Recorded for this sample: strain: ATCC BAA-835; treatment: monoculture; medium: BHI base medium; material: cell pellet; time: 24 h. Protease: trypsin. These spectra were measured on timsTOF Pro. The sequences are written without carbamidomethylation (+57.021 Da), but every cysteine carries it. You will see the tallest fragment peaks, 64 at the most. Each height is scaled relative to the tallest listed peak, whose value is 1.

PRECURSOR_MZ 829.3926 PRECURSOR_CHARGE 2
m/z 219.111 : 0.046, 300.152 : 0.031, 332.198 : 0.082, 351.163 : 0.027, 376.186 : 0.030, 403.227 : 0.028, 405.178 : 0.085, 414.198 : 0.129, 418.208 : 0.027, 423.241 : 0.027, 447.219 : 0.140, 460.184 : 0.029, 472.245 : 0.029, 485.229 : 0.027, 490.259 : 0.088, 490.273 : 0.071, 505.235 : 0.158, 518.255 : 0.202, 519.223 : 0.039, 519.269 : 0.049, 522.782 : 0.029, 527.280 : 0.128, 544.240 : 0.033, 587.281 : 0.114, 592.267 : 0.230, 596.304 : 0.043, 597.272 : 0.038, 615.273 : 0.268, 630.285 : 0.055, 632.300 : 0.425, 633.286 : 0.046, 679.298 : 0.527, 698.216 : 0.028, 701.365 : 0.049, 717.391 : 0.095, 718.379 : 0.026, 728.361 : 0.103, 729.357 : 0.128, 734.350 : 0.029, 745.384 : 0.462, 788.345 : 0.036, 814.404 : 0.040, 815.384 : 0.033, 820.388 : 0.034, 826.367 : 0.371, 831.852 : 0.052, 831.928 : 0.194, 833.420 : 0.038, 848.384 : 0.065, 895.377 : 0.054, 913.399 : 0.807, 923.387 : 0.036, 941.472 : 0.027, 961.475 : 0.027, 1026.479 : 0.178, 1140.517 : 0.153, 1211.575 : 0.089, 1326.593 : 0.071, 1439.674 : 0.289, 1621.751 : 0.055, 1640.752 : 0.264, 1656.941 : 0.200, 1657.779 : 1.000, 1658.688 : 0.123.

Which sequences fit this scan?
AFIDANISFSSSNER [confident]

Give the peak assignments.
mz,ion
219.111,b2
300.152,internal-IDA
332.198,b3
376.186,internal-FID
405.178,y7-17(2+)
414.198,internal-IDAN
418.208,y3
447.219,b4
505.235,y4
518.255,b5
592.267,y5
597.272,y11-18(2+)
615.273,b6-17
632.300,b6
679.298,y6
717.391,a7
728.361,b7-17
745.384,b7
814.404,b8-18
815.384,b8-17
820.388,precursor-18(2+)
826.367,y7
895.377,y8-18
913.399,y8
961.475,b9-18
1026.479,y9
1140.517,y10
1211.575,y11
1326.593,y12
1439.674,y13
1657.779,precursor

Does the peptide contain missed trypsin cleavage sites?
Missed sites: 0.